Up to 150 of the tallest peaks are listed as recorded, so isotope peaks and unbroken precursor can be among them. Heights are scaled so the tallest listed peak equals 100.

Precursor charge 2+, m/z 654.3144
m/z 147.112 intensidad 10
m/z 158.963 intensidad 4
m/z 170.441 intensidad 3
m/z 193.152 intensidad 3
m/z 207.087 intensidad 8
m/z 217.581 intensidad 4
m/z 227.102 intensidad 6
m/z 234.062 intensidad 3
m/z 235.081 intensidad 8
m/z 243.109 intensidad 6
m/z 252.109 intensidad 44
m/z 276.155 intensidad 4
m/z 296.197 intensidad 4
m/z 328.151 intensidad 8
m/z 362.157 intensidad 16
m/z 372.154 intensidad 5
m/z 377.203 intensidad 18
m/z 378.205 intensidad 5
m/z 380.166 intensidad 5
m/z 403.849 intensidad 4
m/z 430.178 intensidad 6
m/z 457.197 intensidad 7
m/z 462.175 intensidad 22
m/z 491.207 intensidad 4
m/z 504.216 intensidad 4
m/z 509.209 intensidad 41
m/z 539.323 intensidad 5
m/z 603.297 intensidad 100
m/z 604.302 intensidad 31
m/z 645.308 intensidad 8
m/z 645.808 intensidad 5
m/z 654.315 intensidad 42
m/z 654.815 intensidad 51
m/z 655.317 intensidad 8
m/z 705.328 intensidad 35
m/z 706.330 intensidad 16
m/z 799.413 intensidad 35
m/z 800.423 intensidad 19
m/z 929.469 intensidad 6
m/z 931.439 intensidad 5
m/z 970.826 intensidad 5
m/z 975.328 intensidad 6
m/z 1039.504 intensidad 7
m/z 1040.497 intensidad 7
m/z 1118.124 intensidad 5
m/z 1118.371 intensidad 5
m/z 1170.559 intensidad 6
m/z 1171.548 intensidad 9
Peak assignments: 147.11 = y1, 276.16 = y2, 377.20 = y3, 603.30 = y5, 799.41 = y7, 1170.56 = y10, 252.11 = b2, 380.17 = b3, 509.21 = b4, 705.33 = b6, 1039.50 = y9-NH3, 235.08 = b2-NH3, 362.16 = b3-H2O, 645.31 = precursor-H2O^2, 654.32 = precursor^2, 227.10 = internal EP, 243.11 = internal NQ, 328.15 = internal PET, 378.21 = y3 isotope, 604.30 = y5 isotope, 645.81 = precursor-H2O^2 isotope, 654.82 = precursor^2 isotope, 655.32 = precursor^2 2nd isotope, 706.33 = b6 isotope, 800.42 = y7 isotope
Peptide call: HNQEPVPETEK (confidence 0.99)
Precursor mass error: -0.8 ppm
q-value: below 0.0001
Protein: Arginine--tRNA ligase (argS, Q6MLI2)
Residues: 181-191
Observed mass: 1306.614 Da

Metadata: Conditions of this sample: organism: Bdellovibrio bacteriovorus; material: cells; extract: whole cell extract; method: Q Exactive, HCD, 120 min gradient. Digestion was done with trypsin. Spectra were acquired by HCD fragmentation.